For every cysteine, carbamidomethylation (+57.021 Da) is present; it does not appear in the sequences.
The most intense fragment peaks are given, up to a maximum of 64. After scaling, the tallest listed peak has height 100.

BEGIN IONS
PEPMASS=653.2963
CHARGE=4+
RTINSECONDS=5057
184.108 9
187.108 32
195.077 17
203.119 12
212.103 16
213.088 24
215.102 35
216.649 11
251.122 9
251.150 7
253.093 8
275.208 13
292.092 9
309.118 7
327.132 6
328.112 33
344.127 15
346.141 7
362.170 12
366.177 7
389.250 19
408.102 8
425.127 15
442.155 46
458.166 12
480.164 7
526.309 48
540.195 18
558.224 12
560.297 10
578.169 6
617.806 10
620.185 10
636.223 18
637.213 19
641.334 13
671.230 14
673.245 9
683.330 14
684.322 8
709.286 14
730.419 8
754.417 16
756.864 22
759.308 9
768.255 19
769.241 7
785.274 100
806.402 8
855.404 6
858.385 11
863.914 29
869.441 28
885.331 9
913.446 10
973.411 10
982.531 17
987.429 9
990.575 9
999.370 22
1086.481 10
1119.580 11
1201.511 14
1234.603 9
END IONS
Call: NPDDPDMVDVFMDHLDIDHNKK, almost certain
Molecular formula: C111H168N30O39S2
Monoisotopic mass: 2609.1526 Da
Intensity explained: 79%
Bonds covered: 17 of 21
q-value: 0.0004
Protein: Filaggrin (FLG, P20930)
Organism: Homo sapiens
Measured neutral mass: 2609.156 Da
Order not fixed by the main ion series: N1-P2, P5-M7
Marked peaks: 184.108 is a2; 187.108 is int. VD-CO; 195.077 is b2-NH3; 212.103 is b2; 213.088 is int. PD; 215.102 is int. VD; 251.150 is int. HL; 253.093 is int. DH; 275.208 is y2; 309.118 is b3-H2O; 327.132 is b3; 328.112 is int. PDD; 344.127 is int. PDM; 346.141 is int. DMV; 362.170 is int. DVF; 366.177 is int. DHL; 389.250 is y3; 425.127 is b4-NH3; 442.155 is b4; 526.309 is y4; 540.195 is int. PDDPD; 558.224 is int. PDMVD; 560.297 is y9++; 617.806 is y10++; 636.223 is b6-H2O; 637.213 is b6-NH3; 641.334 is y5; 671.230 is int. PDDPDM; 683.330 is y11++; 754.417 is y6; 756.864 is y12++; 768.255 is b7-NH3; 785.274 is b7; 806.402 is y13++; 855.404 is y14-NH3++; 863.914 is y14++; 869.441 is y7; 913.446 is y15++; 982.531 is y8; 999.370 is b9; 1119.580 is y9; 1234.603 is y10

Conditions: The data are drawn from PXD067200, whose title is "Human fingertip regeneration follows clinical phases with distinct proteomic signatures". Species sampled: Homo sapiens. Sample details: material: wound fluid; clinical group: fingertip amputation wound; treatment: silicone finger cap. Enzymatic digestion was performed using trypsin. The data come from Q Exactive HF.